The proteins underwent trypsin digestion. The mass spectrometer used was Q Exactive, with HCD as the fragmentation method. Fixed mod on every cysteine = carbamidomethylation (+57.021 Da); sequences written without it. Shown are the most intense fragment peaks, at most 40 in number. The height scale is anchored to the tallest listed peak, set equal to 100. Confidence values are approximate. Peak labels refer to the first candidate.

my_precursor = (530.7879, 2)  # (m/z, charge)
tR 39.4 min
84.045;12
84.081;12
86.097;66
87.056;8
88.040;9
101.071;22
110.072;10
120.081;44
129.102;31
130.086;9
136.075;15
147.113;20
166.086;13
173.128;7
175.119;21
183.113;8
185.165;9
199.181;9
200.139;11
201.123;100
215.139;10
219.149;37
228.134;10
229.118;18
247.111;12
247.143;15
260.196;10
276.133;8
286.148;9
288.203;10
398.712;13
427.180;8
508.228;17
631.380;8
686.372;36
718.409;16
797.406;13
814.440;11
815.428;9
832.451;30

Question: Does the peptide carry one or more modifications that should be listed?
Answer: Nope.

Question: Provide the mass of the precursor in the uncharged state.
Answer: Mass (neutral) 1059.561 Da, computed as (m/z − 1.00728) × 2.

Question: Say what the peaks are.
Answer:
| m/z | ion |
|---|---|
| 147.113 | y1 +K |
| 260.196 | y2 +L |
| 686.372 | y6 |
| 247.143 | b2 +VF |
| 129.102 | y1-H2O |
| 130.086 | y1-NH3 |
| 797.406 | y7-NH3 |
| 398.712 | y7-H2O++ |
| 219.149 | a2 |
| 427.180 | PDDV internal |
| 84.045 | immonium Q-NH3 |
| 84.081 | immonium K-NH3 |
| 86.097 | immonium L/I |
| 88.040 | immonium D |
| 101.071 | immonium Q |
| 120.081 | immonium F |

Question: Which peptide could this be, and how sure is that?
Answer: VFQPDDVLK
Chance of being right: 0.99

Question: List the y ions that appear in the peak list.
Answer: y1, y2 and y6.

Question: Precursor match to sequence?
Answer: The deviation from the calculated m/z of 530.7873 is +1.1 ppm.

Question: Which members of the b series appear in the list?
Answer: b2.

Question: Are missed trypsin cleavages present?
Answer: No site was missed.